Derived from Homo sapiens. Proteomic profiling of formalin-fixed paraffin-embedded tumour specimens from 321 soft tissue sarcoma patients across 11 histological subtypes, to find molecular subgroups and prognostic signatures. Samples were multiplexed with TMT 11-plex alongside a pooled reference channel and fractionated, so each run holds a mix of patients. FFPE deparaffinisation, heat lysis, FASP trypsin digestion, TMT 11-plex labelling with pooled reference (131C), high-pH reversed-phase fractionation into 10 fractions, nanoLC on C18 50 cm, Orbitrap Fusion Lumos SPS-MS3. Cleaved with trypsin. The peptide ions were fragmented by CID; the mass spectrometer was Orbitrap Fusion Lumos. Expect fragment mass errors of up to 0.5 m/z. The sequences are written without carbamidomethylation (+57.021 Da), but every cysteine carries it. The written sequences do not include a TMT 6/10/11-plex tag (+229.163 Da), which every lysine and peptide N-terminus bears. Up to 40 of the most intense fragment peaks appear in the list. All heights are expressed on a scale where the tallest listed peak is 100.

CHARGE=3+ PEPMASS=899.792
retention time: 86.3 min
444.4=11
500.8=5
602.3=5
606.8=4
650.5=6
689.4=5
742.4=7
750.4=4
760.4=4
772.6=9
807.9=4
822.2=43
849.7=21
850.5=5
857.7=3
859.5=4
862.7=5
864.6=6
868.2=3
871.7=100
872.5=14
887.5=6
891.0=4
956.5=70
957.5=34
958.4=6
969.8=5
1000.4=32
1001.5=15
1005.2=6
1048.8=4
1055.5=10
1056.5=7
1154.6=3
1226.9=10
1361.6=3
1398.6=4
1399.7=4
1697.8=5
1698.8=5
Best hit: FN[Deamidated]EEHIPDSPFVVPVASPSGDAR - 0.90
Chemical formula: C118[13C]4H182N29[15N]O39 | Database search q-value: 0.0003 | From protein: Filamin-A (FLNA, P21333) | Organism: Homo sapiens | Measured neutral mass: 2696.354 Da | Order taken from the database: F1-E4, P7-D8, P10-F11, P18-D21, A22-R23
Peak identities: 602.3 -> y6 | 689.4 -> y7 +S | 760.4 -> y8 +A | 859.5 -> y9 +V | 956.5 -> y10 +P | 1055.5 -> y11 +V | 1154.6 -> y12 +V | 1398.6 -> y14 +PF | 1697.8 -> y17 +PDS | 849.7 -> y17^2 | 750.4 -> b4 | 887.5 -> b5 +H | 444.4 -> b5^2 | 1000.4 -> b6 +I | 500.8 -> b6^2 | 606.8 -> b8^2 +PD | 650.5 -> b9^2 +S | 772.6 -> b11^2 +PF | 822.2 -> b12^2 +V | 871.7 -> b13^2 +V | 1005.2 -> b16^2 +PVA | 1048.8 -> b17^2 +S | 1226.9 -> b21^2 | 742.4 -> y8-H2O | 957.5 -> y10 M+1 | 1001.5 -> b6 M+1 | 1056.5 -> y11 M+1 | 1399.7 -> y14 M+1 | 1698.8 -> y17 M+1